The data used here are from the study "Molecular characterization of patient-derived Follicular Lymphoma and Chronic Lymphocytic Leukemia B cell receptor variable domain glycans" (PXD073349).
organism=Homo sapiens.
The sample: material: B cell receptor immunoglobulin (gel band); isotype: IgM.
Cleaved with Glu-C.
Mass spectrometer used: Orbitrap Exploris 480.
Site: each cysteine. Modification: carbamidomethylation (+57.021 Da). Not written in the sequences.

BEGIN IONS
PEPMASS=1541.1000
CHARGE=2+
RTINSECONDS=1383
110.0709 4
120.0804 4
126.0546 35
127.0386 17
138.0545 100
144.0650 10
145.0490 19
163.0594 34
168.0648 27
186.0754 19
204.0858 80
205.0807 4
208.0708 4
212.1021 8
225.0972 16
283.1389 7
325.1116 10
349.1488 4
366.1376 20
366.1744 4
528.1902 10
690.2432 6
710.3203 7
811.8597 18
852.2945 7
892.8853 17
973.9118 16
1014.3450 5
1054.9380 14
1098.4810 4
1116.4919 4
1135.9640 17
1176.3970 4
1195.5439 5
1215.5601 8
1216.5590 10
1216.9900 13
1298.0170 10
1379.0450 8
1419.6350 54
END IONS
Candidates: none found